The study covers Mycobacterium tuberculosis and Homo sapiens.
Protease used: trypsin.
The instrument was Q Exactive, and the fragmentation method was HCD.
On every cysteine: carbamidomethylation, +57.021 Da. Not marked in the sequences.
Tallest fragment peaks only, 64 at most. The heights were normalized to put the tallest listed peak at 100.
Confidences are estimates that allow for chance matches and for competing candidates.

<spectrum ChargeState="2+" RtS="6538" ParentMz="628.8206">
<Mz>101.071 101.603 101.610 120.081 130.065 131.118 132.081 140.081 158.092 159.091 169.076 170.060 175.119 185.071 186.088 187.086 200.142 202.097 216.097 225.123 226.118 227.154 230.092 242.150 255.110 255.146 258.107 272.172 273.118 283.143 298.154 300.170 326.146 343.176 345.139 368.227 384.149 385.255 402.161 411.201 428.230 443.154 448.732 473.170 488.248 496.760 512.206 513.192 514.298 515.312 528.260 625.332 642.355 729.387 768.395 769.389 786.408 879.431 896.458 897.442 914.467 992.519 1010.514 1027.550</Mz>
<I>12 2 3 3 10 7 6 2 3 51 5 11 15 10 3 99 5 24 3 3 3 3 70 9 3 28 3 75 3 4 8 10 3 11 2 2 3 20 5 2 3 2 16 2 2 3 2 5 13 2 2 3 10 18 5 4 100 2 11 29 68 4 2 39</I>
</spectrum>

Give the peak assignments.
* 175.12 = y(1) +R
* 272.17 = y(2) +P
* 385.26 = y(3) +L
* 514.30 = y(4) +E
* 642.36 = y(5) +Q
* 729.39 = y(6) +S
* 786.41 = y(7) +G
* 914.47 = y(8) +Q
* 1027.55 = y(9) +L
* 230.09 = b(1) +(carb)-W
* 343.18 = b(2) +L
* 528.26 = b(4) +QG
* 158.09 = y(1)-NH3
* 255.15 = y(2)-NH3
* 368.23 = y(3)-NH3
* 625.33 = y(5)-NH3
* 768.40 = y(7)-H2O
* 769.39 = y(7)-NH3
* 896.46 = y(8)-H2O
* 897.44 = y(8)-NH3
* 448.73 = y(8)-H2O++
* 202.10 = a(1)
* 186.09 = internal QG
* 216.10 = internal SQ
* 242.15 = internal LQ
* 255.11 = internal QGS-H2O
* 258.11 = internal QE
* 273.12 = internal QGS
* 345.14 = internal SQE
* 402.16 = internal GSQE
* 101.07 = imm(Q)
* 159.09 = imm(W)

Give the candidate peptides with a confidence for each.
(carb)-WLQGSQELPR [0.90]

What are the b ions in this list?
b1, b2 and b4.

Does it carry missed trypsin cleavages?
No missed cleavages.

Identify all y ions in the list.
y1, y2, y3, y4, y5, y6, y7, y8 and y9.